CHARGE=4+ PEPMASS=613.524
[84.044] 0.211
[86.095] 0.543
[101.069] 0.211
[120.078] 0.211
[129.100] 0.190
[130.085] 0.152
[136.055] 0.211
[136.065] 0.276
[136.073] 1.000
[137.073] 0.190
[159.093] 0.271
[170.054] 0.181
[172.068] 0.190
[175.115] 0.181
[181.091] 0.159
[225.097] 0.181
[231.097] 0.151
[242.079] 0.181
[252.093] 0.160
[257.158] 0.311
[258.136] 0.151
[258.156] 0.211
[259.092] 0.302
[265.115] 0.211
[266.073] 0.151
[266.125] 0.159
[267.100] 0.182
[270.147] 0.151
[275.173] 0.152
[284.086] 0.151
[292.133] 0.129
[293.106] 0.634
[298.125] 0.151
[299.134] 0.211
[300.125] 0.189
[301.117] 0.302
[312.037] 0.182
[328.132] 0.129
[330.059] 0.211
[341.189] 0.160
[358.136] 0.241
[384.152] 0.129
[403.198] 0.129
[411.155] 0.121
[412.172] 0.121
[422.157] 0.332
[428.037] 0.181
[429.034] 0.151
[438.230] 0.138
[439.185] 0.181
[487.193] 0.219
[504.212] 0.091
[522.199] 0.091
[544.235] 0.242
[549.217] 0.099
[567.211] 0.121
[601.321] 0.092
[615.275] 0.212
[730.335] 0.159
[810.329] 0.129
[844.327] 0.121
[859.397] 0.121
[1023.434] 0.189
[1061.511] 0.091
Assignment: NGEWQNDVGAASSIYEEYYQK [high]
Modified residues: none
Formula: C108H151N27O39
Calculated mass: 2450.0662 Da
Bond coverage: 7 of 20
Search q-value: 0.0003
Source protein: Spermidine/putrescine-binding periplasmic protein (potD, P0AFK9)
Order not fixed by the main ion series: N1-E3, Q5-D7, V8-Y15, E17-Y18, Q20-K21
Fragment assignments:
y2: 275.17
y3: 438.23
y5: 730.34
y6: 859.40
b3: 301.12
b4: 487.19
b7: 844.33
y1-NH3: 130.09
b3-NH3: 284.09
internal QND: 358.14
internal YEE: 422.16
imm(E-H2O): 84.04
imm(L/I): 86.10
imm(Y): 136.07
imm(W): 159.09

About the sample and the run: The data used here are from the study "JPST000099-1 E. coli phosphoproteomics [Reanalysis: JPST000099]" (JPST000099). The sample was obtained from Escherichia coli. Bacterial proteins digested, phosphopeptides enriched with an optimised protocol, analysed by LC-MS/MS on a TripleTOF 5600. Recorded for this sample: extract: phosphopeptide enrichment. The proteins were cleaved with trypsin. Note that the instrument was TripleTOF 5600.